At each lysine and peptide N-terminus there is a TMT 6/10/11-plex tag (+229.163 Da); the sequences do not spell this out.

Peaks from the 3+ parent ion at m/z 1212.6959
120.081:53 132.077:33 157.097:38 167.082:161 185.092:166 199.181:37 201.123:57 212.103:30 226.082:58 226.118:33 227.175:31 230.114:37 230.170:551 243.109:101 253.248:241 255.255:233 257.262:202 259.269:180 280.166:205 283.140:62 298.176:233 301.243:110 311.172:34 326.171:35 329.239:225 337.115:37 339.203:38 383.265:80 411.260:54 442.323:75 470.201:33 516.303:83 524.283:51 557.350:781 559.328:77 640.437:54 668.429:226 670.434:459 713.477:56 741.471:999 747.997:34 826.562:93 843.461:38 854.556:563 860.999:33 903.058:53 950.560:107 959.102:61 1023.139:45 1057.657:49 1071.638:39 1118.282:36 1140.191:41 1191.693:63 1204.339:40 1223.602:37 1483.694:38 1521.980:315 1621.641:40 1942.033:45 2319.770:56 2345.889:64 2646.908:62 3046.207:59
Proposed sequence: VLDLAIPVNKPGQLQSFLLSGTQNQPSLLS
Estimated probability: 90%
PTMs: only the fixed ones | Elemental formula: C159[13C]8H277N39[15N]2O48 | Monoisotopic mass: 3635.0704 Da | Cleavages seen: 11 of 29 | Observed mass: 3635.066 Da | Order not fixed by the main ion series: P7-K10, P11-L14, S16-F17, L18-Q25, P26-S30
Annotation: 741.471: b5+; 557.350: b3+; 854.556: b6+; 230.170: intact tag; 670.434: b4+; 1521.980: b10+; 298.176: PSL internal; 668.429: PVNK internal; 329.239: b1+; 280.166: PSL-H2O internal; 185.092: PS internal; 167.082: PS-H2O internal; 301.243: a1+; 243.109: QN internal; 826.562: a6+; 516.303: y5+; 442.323: b2+; 283.140: PGQ internal; 959.102: b14++; 201.123: y2-H2O+; 713.477: a5+; 411.260: PSLL internal; 120.081: imm. F; 524.283: PGQLQ internal; 1023.139: b15++; 1140.191: b17++; 157.097: PS-CO internal; 230.114: TQ internal; 199.181: LL-CO internal; 311.172: PVN internal; 226.118: QP internal; 227.175: LL internal; 212.103: TQ-H2O internal

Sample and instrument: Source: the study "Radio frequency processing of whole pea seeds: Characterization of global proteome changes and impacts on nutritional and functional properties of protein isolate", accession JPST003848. The sample was obtained from Lathyrus oleraceus subsp. oleraceus. Yellow pea seeds were treated with radio frequency processing and the protein isolate was analysed by TMT-labelled global proteomics. Runs are fractions of two TMT plexes; the mixed conditions are labelled within each run. The sample: material: seed protein isolate. Digestion enzyme: trypsin. Measured on Q Exactive.